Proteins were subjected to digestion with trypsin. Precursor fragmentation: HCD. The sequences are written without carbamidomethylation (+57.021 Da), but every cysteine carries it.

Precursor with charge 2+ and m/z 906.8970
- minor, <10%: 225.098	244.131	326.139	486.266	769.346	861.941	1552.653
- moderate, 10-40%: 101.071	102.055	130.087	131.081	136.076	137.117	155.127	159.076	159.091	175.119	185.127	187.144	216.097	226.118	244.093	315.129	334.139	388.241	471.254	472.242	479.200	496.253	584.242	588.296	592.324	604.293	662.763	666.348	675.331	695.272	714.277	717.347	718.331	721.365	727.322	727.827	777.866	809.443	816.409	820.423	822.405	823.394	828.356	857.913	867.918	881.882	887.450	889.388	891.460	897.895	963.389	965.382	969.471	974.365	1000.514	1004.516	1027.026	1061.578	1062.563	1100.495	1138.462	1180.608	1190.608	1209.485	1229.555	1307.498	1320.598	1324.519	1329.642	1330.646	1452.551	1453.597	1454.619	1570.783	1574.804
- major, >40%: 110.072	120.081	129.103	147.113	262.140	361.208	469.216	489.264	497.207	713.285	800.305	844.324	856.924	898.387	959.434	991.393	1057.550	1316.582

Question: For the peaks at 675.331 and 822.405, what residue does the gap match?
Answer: Taking the difference yields 147.074, in agreement with phenylalanine (F), residue mass 147.068.

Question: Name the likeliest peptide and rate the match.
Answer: SASNHSEMFFADQVDK (0.99)

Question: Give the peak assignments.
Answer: y1 (147.11), y2 (262.14), y3 (361.21), y4 (489.26), y5 (604.29), y6 (675.33), y7 (822.41), y8 (969.47), y10 (1229.56), y11 (1316.58), y12^2 (727.32), b2 (159.08), b5 (497.21), b6 (584.24), b7 (713.29), b8 (844.32), b9 (991.39), b10 (1138.46), b12 (1324.52), b12^2 (662.76), y1-H2O (129.10), y1-NH3 (130.09), y2-H2O (244.13), y4-H2O (471.25), y4-NH3 (472.24), b5-H2O (479.20), b7-H2O (695.27), b9-NH3 (974.37), b12-NH3 (1307.50), a2 (131.08), a5 (469.22), parent-H2O^2 (897.90), parent-NH3^2 (898.39), DQ-CO internal (216.10), HS internal (225.10), DQ internal (244.09), ADQ internal (315.13), FAD internal (334.14), imm(Q) (101.07), imm(E) (102.06), imm(H) (110.07), imm(F) (120.08), y12^2 iso1 (727.83)

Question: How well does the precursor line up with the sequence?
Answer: With a calculated m/z of 906.8965, the error comes to +0.5 ppm.